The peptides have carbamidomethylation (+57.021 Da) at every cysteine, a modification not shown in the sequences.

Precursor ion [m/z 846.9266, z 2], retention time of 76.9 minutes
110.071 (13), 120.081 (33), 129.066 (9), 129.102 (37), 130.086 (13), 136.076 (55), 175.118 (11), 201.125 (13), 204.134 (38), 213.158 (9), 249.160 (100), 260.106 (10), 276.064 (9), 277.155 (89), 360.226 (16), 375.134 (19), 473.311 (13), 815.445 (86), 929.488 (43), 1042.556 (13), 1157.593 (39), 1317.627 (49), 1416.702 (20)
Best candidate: IYVCDINPNMLGVGK (very strong, 99%)
PTMs: only the fixed ones
Molecular formula: C74H121N19O22S2
Error: +0.7 ppm
Share of listed intensity explained: 88%
Bonds covered: 9 of 14
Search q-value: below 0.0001
Protein match: 2-methoxy-6-polyprenyl-1,4-benzoquinol methylase, mitochondrial (COQ5, A0A3Q7EI50)
Taxon: Solanum lycopersicum
Observed mass: 1691.839 Da
Residues the ladder does not order: I1-Y2, P8-M10, G12-V13, G14-K15
What each peak is: a2 (249.160); b2 (277.155); y8 (815.445); imm. Y (136.076); y12 (1317.627); y9 (929.488); y11 (1157.593); y2 (204.134); y1-H2O (129.102); y13 (1416.702); internal VCD (375.134); y4 (360.226); y1-NH3 (130.086); y10 (1042.556); y5 (473.311); internal VC (260.106); internal CD (276.064)

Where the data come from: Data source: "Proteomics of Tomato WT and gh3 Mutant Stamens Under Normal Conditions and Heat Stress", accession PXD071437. Sample species: Solanum lycopersicum. Cleaved with trypsin. Spectra from Q Exactive.